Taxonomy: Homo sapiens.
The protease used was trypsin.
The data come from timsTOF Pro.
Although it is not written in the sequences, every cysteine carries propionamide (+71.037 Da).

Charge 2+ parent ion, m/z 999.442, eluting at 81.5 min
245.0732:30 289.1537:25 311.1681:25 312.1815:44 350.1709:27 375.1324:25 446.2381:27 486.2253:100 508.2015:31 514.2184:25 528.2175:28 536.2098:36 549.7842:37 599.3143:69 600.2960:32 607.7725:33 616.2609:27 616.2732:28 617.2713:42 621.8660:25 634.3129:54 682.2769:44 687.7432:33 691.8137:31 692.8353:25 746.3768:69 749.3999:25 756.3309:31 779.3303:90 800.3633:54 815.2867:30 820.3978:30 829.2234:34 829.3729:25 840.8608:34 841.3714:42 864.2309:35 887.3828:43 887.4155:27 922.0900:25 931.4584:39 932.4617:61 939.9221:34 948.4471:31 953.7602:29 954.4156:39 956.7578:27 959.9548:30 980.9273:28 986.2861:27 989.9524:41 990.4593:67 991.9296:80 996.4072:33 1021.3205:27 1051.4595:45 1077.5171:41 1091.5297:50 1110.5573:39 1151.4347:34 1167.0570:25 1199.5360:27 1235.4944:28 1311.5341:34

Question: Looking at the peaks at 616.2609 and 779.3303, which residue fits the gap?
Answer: Difference 163.0694, in line with tyrosine (Y) (residue mass 163.0633).

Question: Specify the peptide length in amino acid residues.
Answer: Residue count: 15.

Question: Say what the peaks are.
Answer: y2 +HR at 312.1815; y3 +C at 486.2253; y4 +L at 599.3143; y5 +F at 746.3768; y10++ at 691.8137; y11++ +E at 756.3309; y13++ +FD at 887.3828; b5 at 616.2609; b6 +Y at 779.3303; b9 +ENE at 1151.4347; b10-NH3 at 1235.4944

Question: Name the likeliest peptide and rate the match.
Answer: (-17.03)-QIFDEYENETFLCHR
P(correct): 99%